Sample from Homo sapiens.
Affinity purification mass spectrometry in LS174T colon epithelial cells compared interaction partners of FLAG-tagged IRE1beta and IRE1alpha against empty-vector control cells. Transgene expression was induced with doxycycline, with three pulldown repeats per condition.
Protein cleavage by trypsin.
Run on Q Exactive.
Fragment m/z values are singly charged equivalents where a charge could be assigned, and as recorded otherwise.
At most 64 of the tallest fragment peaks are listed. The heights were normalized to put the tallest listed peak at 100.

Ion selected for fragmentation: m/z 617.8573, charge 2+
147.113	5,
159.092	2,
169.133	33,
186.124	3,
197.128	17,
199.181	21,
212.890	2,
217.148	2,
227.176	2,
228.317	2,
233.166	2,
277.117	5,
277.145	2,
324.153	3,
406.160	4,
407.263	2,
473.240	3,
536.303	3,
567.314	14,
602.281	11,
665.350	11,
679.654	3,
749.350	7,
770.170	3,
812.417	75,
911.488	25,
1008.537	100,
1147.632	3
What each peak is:
* 147.113 = y1
* 169.133 = PV-CO internal
* 197.128 = PV internal
* 199.181 = a2
* 227.176 = b2
* 277.117 = FE internal
* 406.160 = FEE internal
* 407.263 = y3
* 473.240 = PVFE internal
* 536.303 = y4
* 602.281 = PVFEE internal
* 665.350 = y5
* 749.350 = PVFEEF internal
* 812.417 = y6
* 911.488 = y7
* 1008.537 = y8
Sequence: LLPVFEEFLK
Conf.: 99%
Formula: C62H95N11O15
Error: -0.7 ppm
Backbone bonds with an ion: 7 of 9
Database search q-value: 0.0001
Observed mass: 1233.700 Da
Cleavage: one end was not made by the enzyme
Order not fixed by the main ion series: F8-L9